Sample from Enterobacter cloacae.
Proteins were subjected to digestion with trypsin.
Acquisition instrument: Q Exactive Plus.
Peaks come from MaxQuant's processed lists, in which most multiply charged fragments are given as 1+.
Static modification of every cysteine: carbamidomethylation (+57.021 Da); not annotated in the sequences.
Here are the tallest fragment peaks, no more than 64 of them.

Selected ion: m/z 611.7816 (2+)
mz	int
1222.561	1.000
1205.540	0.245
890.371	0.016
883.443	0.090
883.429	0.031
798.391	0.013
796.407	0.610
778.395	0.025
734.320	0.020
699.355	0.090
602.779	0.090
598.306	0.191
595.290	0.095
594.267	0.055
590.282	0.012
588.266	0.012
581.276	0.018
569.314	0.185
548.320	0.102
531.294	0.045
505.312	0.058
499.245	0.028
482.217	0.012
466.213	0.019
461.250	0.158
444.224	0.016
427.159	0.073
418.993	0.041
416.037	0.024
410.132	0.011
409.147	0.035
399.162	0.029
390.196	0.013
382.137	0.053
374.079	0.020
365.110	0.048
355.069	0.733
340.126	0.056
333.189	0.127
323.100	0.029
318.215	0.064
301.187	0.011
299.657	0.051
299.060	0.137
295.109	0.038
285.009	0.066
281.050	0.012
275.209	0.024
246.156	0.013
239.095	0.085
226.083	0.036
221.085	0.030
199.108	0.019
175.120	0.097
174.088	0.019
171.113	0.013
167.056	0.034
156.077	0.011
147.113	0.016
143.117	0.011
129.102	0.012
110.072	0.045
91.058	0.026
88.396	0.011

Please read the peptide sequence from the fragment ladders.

The precursor, m/z 611.7816 with charge state 2+, has neutral mass 1221.549 Da.

We read the y series from the C-terminus, starting from water plus a proton (19.018):
y1 175.120: +156.102 = R
y2 246.156: +71.036 = A
y3 333.189: +87.033 = S
y4 461.250: +128.061 = Q
y5 598.306: +137.056 = H
y6 699.355: +101.049 = T
y7 796.407: +97.052 = P
y8 883.443: +87.036 = S
Delta (MH+ - last y): 339.11 = unidentified residues

Beginning at a proton (1.007), read the b ions from the N-terminus:
b? 226.083: +225.076 = unidentified residues
b? 340.126: +114.043 = N
b? 427.159: +87.033 = S
b? 890.371: +463.212 = unidentified residues
Taking water and the last b ion from MH+ leaves 314.17 = a gap (could be K + W, in either order)

Reading, N- to C-terminus: <gap 225.076>NSPTHQSAR (unresolved stretches are given as masses).

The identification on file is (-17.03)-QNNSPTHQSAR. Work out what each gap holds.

The gap of 225.076 is (-17.03)-QN, calculated 225.075.
Total: 1221.549 Da calculated, 1221.549 Da from the precursor.

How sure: very strong, 99%
Annotated peaks: 110.07 -> immonium H, 175.12 -> y1, 226.08 -> b2, 246.16 -> y2, 299.66 -> y5++, 323.10 -> b3-NH3, 333.19 -> y3, 340.13 -> b3, 390.20 -> y7-NH3++, 399.16 -> a4, 409.15 -> b4-H2O, 410.13 -> b4-NH3, 427.16 -> b4, 444.22 -> y4-NH3, 461.25 -> y4, 499.25 -> y9++, 581.28 -> y5-NH3, 598.31 -> y5, 602.78 -> precursor-H2O++, 699.36 -> y6, 778.40 -> y7-H2O, 796.41 -> y7, 883.44 -> y8, 890.37 -> b8, 1222.56 -> precursor